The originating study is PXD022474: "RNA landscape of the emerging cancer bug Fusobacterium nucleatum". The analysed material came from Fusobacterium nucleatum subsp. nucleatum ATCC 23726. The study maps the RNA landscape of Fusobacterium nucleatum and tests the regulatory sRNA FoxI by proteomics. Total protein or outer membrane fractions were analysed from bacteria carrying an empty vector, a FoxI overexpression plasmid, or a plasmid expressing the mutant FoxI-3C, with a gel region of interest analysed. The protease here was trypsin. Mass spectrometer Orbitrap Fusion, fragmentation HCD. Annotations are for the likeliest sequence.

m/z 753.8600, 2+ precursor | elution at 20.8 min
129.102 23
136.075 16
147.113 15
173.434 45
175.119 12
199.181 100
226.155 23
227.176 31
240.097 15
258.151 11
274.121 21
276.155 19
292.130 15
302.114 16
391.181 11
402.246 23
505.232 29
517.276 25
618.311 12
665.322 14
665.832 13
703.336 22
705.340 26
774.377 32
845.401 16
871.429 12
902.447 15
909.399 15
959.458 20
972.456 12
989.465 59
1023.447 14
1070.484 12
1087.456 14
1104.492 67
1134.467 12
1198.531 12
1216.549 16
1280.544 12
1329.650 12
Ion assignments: y1 = 147.113 | y2 = 276.155 | y3 = 391.181 | y4 = 505.232 | y5 = 618.311 | y6 = 705.340 | y8 = 909.399 | y9 = 1023.447 | y11 = 1280.544 | b2 = 227.176 | y1-H2O = 129.102 | y8-CH4SO = 845.401 | y10-NH3 = 1134.467 | y11-CH4SO = 1216.549 | a2 = 199.181
Proposed sequence: LIEQNGM(+15.99)SLNDEK
Assignment confidence: high, 99%
Other contenders: -
Calculated mass: 1505.7032 Da; Matched intensity: 40%; Bonds covered: 9 of 12; Protein: Tyrosine--tRNA ligase (tyrS, Q8RH57); Position in protein: 365-377; Species: Fusobacterium nucleatum; Precursor neutral mass: 1505.705 Da